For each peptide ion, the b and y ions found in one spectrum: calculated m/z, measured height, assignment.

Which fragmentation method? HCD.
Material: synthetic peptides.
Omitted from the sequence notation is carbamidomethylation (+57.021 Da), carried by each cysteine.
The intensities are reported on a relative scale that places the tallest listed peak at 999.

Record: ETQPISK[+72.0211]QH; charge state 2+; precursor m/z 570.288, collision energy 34
156.077 153 y(1)
231.098 28 b(2)
284.135 98 y(2)
286.145 17 y(4) 2+
342.687 13 y(5) 2+
359.156 31 b(3)
391.214 175 y(6) 2+
455.243 2 y(7) 2+
456.209 4 b(4)
484.251 117 y(3)
492.753 15 b(8) 2+
569.293 3 b(5)
571.283 578 y(4)
684.367 147 y(5)
781.420 999 y(6)
909.479 4 y(7)

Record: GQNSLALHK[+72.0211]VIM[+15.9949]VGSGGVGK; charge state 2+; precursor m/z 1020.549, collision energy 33
147.113 240 y(1)
186.087 187 b(2)
204.134 918 y(2)
303.203 143 y(3)
360.224 131 y(4)
417.246 401 y(5)
504.278 200 y(6)
561.299 999 y(7)
660.367 367 y(8)
1380.730 337 b(12)
1479.799 233 b(13)
1737.895 137 b(17)

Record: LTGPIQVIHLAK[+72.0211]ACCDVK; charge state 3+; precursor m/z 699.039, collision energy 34
147.113 934 y(1)
215.139 999 b(2)
246.181 904 y(2)
272.160 162 b(3)
361.208 189 y(3)
369.213 109 b(4)
959.567 126 b(9)
991.514 135 y(17) 2+
1072.651 143 b(10)